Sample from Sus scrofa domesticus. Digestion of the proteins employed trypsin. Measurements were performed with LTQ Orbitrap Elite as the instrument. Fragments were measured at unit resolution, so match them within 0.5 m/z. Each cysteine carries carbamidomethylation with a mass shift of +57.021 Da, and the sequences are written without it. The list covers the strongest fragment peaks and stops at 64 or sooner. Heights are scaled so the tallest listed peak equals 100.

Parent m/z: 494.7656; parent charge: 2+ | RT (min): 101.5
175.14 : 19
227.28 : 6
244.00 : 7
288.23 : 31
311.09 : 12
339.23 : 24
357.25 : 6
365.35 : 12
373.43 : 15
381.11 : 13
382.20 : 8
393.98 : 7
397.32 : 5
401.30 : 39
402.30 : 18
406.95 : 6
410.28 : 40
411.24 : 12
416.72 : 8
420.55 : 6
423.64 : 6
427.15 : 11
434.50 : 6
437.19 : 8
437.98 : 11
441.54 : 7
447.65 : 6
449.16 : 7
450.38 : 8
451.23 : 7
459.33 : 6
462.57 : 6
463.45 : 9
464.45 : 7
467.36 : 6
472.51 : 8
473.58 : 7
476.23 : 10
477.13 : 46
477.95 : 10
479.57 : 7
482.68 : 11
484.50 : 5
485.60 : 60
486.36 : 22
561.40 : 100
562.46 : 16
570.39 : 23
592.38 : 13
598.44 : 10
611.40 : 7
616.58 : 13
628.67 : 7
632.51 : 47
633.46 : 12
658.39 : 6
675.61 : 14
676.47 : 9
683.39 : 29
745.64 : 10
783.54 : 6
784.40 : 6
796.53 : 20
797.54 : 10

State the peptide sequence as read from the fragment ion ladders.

A neutral mass of 987.517 Da follows from the precursor at m/z 494.7656 with charge 2+.

Take water plus a proton (19.018) as the start and read the y series from the C-terminus:
y1 175.14: +156.12 = R
y2 288.23: +113.09 = L/I
y3 401.30: +113.07 = L/I
y4 561.40: +160.10 = C(+57.02)
y5 632.51: +71.11 = A
The whole peptide (MH+) lies 356.01 above the last y ion, matching a stretch that the mass alone does not identify

For the b series, read from the N-terminus and start from a proton (1.007):
b2 244.00: +242.99 = possibly D + K/Q, or E + N, or G + W, or R + S (order not shown)
b3 357.25: +113.25 = L/I

Result: [gap 242.99]LACLLR, incomplete where a mass is shown. Any L could be I.

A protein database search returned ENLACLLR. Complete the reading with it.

The gap of 242.99 is EN, calculated 243.086.
The whole peptide comes to 987.517 Da, against 987.517 measured.

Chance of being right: 99%
What each peak is: y(1) (175.14) | b(2) (244.00) | y(2) (288.23) | b(3)-H2O (339.23) | b(3) (357.25) | y(6)^2 (373.43) | y(3) (401.30) | b(4)-H2O (410.28) | prec-H2O^2 (485.60) | y(4) (561.40) | y(4) 13C (562.46) | y(5) (632.51) | y(5) 13C (633.46) | b(6)-H2O (683.39)